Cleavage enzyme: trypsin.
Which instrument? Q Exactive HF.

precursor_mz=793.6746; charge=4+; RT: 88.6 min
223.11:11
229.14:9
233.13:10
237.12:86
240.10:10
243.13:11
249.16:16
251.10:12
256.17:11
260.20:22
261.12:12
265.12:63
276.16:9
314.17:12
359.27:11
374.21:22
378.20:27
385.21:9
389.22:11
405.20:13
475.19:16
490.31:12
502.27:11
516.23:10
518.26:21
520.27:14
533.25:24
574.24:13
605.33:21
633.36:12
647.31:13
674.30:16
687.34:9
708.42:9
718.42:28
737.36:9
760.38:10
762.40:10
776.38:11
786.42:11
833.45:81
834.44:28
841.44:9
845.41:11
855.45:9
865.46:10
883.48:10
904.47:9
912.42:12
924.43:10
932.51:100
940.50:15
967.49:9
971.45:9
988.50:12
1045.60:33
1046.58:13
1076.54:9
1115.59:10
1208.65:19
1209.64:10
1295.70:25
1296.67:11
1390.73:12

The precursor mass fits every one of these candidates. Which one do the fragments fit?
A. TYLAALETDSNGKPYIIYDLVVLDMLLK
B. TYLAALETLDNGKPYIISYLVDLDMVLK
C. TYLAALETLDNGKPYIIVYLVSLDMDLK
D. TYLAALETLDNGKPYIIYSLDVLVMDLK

It's B: TYLAALETLDNGKPYIISYLVDLDMVLK. The b and y ion matches total 6 for A, 16 for B, 8 for C and 12 for D.

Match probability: 0.99
Peak annotations: {"internal SY-CO": 223.11, "internal PY-CO": 233.13, "a2": 237.12, "internal LE": 243.13, "internal SY": 251.10, "internal LAA": 256.17, "y2": 260.20, "internal PY": 261.12, "b2": 265.12, "internal ALE": 314.17, "y3": 359.27, "internal PYI": 374.21, "b3": 378.20, "internal AALE": 385.21, "internal DLDM": 475.19, "y4": 490.31, "b5-H2O": 502.27, "b5": 520.27, "y5": 605.33, "b6": 633.36, "y6": 718.42, "b7": 762.40, "y7": 833.45, "y14-NH3²⁺": 834.44, "y8": 932.51, "y9": 1045.60, "y10": 1208.65, "y11": 1295.70, "b13": 1390.73}